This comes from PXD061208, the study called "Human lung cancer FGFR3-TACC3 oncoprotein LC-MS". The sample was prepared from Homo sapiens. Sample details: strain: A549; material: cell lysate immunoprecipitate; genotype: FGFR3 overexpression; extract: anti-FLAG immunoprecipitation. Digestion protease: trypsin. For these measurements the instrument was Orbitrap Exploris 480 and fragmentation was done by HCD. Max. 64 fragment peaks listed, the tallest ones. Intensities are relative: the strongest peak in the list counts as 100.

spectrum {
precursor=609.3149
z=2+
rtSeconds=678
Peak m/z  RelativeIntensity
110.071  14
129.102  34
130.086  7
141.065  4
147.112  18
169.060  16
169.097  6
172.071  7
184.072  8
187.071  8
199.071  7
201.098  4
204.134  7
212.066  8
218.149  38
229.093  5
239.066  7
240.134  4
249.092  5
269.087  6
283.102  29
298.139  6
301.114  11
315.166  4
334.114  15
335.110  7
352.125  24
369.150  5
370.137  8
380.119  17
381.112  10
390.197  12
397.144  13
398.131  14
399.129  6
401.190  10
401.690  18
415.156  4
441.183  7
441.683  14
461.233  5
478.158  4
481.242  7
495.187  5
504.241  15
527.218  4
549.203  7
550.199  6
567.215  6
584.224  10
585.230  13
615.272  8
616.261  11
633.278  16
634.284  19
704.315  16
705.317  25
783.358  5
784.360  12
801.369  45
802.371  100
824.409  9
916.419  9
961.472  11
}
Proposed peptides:
- KQHSYIEQGK (fairly confident, 90%)
Mods: none; Elemental formula: C53H84N16O17; Monoisotopic mass: 1216.6200 Da; Backbone bonds with an ion: 6 of 9; Protein match: Transcriptional repressor CTCF (CTCF, P49711); Protein positions: 458-467; Order not fixed by the main ion series: K1-Q2, Y5-I6, E7-Q8
Identified fragments: y1-H2O+ 129.102, y1+ 147.112, immonium H 110.071, y8+ 961.472, y7+ 824.409, y2+ 204.134, y1-NH3+ 130.086, b4+ 481.242, y4+ 461.233, b2-NH3+ 240.134, y3-NH3+ 315.166
Another precursor seems to contribute: EGNNPAENGDAK (2+, m/z 608.26): b2+ 187.071, y2+ 218.149, b3+ 301.114, y4+ 390.197, b4+ 415.156, y5+ 504.241, y6+ 633.278, y7+ 704.315, y8+ 801.369